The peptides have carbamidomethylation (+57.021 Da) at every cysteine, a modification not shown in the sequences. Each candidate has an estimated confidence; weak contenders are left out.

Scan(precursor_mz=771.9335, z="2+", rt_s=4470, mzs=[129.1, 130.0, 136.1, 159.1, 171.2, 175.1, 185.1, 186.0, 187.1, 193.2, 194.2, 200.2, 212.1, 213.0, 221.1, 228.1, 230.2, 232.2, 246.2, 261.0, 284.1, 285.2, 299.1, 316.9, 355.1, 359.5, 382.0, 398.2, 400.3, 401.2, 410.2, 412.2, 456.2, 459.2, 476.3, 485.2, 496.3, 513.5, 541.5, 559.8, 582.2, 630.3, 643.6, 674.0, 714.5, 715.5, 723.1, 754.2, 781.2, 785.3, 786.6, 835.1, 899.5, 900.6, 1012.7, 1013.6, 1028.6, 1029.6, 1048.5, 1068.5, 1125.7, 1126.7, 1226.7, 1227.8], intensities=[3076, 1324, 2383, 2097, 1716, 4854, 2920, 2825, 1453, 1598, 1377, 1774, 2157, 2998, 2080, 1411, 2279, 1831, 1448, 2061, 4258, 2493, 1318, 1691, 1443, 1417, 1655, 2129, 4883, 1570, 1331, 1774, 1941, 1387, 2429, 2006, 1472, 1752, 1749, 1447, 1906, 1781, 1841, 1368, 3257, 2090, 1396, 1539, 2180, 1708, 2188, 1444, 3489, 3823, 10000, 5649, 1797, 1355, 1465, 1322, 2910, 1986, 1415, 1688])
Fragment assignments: 175.1 -> y1+, 246.2 -> y2+, 714.5 -> y7+, 899.5 -> y9+, 1012.7 -> y10+, 1125.7 -> y11+, 1226.7 -> y12+, 900.6 -> b9+, 228.1 -> y2-H2O+, 299.1 -> b3-H2O+, 400.3 -> b4-H2O+, 1068.5 -> b11-NH3+, 1013.6 -> y10+ isotope, 1126.7 -> y11+ isotope
First choice: STQTILNAANAVIAR, probability 99%
PTMs: none; Chemical formula: C65H115N21O22; Error: -0.1 ppm; Intensity explained: 33%; Bonds covered: 8 of 14; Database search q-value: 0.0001; Measured neutral mass: 1541.852 Da; Stretches of unproven order: S1-Q3, N7-A8, N10-I13

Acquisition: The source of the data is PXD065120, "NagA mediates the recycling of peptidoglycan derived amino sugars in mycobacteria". Source organism: Mycolicibacterium smegmatis. Conditions of this sample: material: whole cells; medium: Middlebrook 7H9; time: mid-exponential phase (OD600 0.8); genotype: nagA deletion mutant. Digestion of the proteins employed trypsin. Acquired on Orbitrap Fusion. MS2 resolution: low (0.5 m/z tolerance).